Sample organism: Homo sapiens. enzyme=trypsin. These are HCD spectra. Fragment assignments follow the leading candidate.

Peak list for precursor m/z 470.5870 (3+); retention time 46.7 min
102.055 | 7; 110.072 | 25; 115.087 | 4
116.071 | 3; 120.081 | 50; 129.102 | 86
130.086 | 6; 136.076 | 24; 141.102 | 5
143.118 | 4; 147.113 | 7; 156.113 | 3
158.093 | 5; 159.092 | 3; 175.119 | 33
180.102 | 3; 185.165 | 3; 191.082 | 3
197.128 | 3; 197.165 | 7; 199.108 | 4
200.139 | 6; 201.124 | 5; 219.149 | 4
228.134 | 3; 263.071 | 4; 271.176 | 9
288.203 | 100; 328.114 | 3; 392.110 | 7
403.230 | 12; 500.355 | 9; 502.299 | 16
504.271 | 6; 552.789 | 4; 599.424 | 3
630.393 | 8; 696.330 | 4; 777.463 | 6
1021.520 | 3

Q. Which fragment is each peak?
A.
* 175.12 = y1
* 288.20 = y2
* 403.23 = y3
* 502.30 = y4
* 630.39 = y5
* 777.46 = y6
* 504.27 = b8(2+)
* 158.09 = y1-NH3
* 271.18 = y2-NH3
* 263.07 = internal-M[+15.9949]D
* 392.11 = internal-M[+15.9949]DE
* 102.06 = imm. E
* 120.08 = imm. F

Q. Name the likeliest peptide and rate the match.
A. KIM[+15.9949]DEFKVDIR (confidence 0.99)

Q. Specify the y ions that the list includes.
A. y1, y2, y3, y4, y5 and y6.

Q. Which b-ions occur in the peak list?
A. b8.

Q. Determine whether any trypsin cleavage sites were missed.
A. After K1 and K7; 2 in total.

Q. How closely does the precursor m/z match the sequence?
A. m/z calculated: 470.5868. Resulting error: +0.5 ppm.